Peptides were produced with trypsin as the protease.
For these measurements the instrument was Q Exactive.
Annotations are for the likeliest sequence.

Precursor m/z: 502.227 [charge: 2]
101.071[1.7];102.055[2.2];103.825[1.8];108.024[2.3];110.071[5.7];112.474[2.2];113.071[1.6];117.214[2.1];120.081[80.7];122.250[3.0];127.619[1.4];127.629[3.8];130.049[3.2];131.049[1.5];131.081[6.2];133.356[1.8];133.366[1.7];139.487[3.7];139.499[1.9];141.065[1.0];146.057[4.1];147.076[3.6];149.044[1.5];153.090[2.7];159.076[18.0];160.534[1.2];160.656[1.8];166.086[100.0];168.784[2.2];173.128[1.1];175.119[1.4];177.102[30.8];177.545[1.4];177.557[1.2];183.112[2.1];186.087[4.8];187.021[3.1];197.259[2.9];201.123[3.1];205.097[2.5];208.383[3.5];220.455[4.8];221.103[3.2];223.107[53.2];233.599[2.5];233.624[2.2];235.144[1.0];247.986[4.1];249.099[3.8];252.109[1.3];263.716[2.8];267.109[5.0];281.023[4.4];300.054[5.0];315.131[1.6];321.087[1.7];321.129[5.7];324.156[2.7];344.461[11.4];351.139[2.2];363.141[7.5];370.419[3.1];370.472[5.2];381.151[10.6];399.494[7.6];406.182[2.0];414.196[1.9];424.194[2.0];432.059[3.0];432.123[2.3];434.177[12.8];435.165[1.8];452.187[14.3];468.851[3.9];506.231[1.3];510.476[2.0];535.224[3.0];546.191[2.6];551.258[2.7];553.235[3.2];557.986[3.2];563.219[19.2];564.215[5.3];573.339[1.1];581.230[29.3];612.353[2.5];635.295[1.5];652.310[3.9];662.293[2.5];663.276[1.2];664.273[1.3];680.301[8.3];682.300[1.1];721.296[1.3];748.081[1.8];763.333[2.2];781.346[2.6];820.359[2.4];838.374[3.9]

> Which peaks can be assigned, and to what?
{"y1 +F": 166.086, "y2 +G": 223.107, "y3 +T": 324.156, "b2 +EH": 267.109, "b3 +N": 381.151, "b4 +A": 452.187, "b5 +E": 581.230, "b6 +V": 680.301, "b7 +T": 781.346, "b8 +G": 838.374, "y2-H2O": 205.097, "b2-H2O": 249.099, "b3-H2O": 363.141, "b4-H2O": 434.177, "b4-NH3": 435.165, "b5-H2O": 563.219, "b6-H2O": 662.293, "b6-NH3": 663.276, "b7-H2O": 763.333, "b8-H2O": 820.359, "a1": 102.055, "a4": 424.194, "a5": 553.235, "int TG-CO": 131.081, "int TG-H2O": 141.065, "int TG": 159.076, "int VT-CO": 173.128, "int VT-H2O": 183.112, "int NA": 186.087, "int VT": 201.123, "int HN": 252.109, "int NAE": 315.131, "int NAEV": 414.196, "immonium H": 110.071, "immonium F": 120.081}

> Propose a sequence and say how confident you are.
1. EHNAEVTGF (firm)